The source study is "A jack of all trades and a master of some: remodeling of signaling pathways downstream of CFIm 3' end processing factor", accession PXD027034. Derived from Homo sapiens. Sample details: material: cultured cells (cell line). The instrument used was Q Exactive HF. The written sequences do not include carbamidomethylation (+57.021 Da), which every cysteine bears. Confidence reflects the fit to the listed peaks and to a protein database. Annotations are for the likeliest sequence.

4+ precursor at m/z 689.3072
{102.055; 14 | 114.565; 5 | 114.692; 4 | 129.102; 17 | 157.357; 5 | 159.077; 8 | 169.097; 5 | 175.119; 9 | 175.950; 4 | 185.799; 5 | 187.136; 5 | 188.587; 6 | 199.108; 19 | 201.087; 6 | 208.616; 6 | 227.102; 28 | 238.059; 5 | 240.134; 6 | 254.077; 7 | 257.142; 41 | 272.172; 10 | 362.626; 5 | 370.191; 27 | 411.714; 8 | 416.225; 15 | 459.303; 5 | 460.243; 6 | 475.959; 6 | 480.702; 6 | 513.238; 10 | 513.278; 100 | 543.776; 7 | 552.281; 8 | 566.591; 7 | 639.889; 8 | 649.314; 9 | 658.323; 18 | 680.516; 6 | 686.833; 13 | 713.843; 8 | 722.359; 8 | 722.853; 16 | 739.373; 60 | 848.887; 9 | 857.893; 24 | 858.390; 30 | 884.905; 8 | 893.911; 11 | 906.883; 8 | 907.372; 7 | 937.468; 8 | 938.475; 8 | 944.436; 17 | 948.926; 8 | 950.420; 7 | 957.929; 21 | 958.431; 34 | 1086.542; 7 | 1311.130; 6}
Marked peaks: nothing assigned
Best hit: no peptide assigned
Precursor neutral mass: 2753.200 Da